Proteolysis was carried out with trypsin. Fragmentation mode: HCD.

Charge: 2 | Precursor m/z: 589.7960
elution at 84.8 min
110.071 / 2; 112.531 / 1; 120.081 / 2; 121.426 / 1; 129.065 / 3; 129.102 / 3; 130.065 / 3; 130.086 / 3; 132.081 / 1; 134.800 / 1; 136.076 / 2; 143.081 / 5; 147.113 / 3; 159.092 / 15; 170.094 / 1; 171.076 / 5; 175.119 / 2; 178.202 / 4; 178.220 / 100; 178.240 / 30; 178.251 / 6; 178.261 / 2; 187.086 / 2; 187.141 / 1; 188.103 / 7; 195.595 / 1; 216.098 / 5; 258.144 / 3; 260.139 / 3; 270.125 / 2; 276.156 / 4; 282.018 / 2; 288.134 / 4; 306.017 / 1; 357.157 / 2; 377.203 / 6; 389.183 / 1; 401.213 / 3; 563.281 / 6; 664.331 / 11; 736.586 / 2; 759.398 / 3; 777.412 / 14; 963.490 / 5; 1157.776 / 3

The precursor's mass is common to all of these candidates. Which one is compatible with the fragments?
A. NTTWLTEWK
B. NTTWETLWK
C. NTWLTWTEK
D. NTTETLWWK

Option C.

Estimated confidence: high
Explained peaks:
- y1-H2O, 129.102
- y1-NH3, 130.086
- y1, 147.113
- W immonium, 159.092
- a2, 188.103
- b2, 216.098
- y2-H2O, 258.144
- y2, 276.156
- y3, 377.203
- internal TWT, 389.183
- y4, 563.281
- y5, 664.331
- y6-H2O, 759.398
- y6, 777.412
- y7, 963.490